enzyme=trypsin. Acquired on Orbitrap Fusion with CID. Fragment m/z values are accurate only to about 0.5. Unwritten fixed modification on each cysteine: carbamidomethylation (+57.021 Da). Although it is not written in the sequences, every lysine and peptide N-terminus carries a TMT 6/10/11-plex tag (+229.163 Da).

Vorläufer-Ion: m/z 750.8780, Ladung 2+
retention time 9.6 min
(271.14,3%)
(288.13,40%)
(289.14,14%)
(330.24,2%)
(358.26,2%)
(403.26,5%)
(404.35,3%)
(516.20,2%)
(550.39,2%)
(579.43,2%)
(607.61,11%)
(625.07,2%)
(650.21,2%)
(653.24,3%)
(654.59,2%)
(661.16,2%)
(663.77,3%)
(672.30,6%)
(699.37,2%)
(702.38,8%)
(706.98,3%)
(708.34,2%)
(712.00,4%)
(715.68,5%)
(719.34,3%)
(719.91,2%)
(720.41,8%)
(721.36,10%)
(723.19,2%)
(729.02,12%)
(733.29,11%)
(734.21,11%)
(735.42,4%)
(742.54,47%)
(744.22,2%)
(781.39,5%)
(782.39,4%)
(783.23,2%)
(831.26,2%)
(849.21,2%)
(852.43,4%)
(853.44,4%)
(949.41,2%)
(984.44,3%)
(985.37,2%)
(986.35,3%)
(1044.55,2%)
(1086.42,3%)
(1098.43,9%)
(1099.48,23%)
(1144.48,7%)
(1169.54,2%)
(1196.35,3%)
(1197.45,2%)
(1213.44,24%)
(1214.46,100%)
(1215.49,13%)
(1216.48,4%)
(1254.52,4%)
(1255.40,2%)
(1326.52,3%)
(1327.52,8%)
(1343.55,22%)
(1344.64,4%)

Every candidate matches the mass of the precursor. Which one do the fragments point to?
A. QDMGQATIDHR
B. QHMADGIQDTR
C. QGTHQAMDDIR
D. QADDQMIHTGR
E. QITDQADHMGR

Option C.

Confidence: very high, 99%
Annotation:
y2-NH3	271.14
y2	288.13
y3	403.26
b9 2+	607.61
b4	653.24
y6-H2O	702.38
y6	720.41
b5	781.39
b6	852.43
y9	1086.42
b8	1098.43
b9-NH3	1196.35
b9-NH3 isotope	1197.45
b9	1213.44
b10	1326.52